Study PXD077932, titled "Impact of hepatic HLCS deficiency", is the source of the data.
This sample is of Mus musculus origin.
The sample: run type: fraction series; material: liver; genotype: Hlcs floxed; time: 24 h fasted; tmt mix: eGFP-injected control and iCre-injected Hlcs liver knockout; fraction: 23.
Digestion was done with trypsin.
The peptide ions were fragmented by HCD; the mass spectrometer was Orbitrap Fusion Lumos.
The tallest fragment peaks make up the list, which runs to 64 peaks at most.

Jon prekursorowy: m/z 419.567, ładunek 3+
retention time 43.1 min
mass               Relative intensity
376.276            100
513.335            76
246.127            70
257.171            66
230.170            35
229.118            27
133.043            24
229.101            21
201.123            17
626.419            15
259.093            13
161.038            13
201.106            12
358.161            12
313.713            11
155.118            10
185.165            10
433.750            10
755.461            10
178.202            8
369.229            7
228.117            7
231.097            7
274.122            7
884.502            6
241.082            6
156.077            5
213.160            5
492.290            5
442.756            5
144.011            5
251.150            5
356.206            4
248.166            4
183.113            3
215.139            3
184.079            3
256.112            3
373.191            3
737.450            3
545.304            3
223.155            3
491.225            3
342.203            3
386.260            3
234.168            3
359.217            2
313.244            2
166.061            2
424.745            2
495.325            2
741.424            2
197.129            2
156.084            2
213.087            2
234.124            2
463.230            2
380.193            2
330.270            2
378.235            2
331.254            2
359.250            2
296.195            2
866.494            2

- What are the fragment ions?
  {"a1": 133.043, "LV-CO internal": 185.165, "VE-CO internal": 201.123, "LV internal": 213.160, "LH-CO internal": 223.155, "VE internal": 229.118, "cleaved tag": 230.170, "EE-CO internal": 231.097, "EE-H2O internal": 241.082, "a2": 246.127, "LH internal": 251.150, "b2-H2O": 256.112, "y2^2": 257.171, "EE internal": 259.093, "b2": 274.122, "y3^2": 313.713, "LVE internal": 342.203, "VEE internal": 358.161, "y1-NH3": 359.250, "y4-H2O^2": 369.229, "b3": 373.191, "y1": 376.276, "y4^2": 378.235, "ELH internal": 380.193, "y5-H2O^2": 433.750, "y5^2": 442.756, "y6^2": 492.290, "y2-H2O": 495.325, "y2": 513.335, "y3": 626.419, "y4-H2O": 737.450, "y4": 755.461, "y5-H2O": 866.494, "y5": 884.502}

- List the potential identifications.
    C[+57.0215]LVEELHK[+229.1629] (high)